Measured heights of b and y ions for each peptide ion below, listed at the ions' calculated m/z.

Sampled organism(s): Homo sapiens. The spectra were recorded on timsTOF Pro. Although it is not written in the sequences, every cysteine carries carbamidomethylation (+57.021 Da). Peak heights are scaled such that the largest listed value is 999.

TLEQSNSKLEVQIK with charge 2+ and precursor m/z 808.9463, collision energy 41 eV
215.139	979	b2
260.197	999	y2
616.366	622	y5
888.442	846	b8
1001.526	479	b9
1145.652	866	y10
1229.637	907	b11
1273.711	826	y11
1357.696	816	b12

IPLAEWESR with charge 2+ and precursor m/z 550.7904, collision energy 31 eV
211.144	267	b2
262.151	105	y2
324.228	105	b3
391.194	277	y3
395.265	73	b4
524.308	106	b5
577.273	239	y4
706.315	476	y5
710.387	214	b6
777.353	622	y6
839.430	153	b7
890.437	999	y7
987.489	304	y8

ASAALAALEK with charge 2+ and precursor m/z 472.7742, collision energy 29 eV
389.239	456	y3
460.277	999	y4
531.314	433	y5
644.398	248	y6
715.435	416	y7
786.472	173	y8
873.504	300	y9

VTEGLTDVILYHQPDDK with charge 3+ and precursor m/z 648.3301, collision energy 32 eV
262.140	306	y2
370.172	281	y6²⁺
377.167	228	y3
387.187	186	b4
474.219	255	y4
500.271	140	b5
508.246	364	y8²⁺
564.788	203	y9²⁺
601.319	105	b6
602.278	174	y5
614.322	318	y10²⁺
671.836	165	y11²⁺
716.346	203	b7
722.359	408	y12²⁺
739.337	999	y6
778.901	174	y13²⁺
807.412	341	y14²⁺
815.415	122	b8
871.933	438	y15²⁺
902.400	406	y7
922.457	431	y16²⁺
1015.484	385	y8
1128.568	75	y9
1227.637	205	y10
1342.664	36	y11
1443.711	42	y12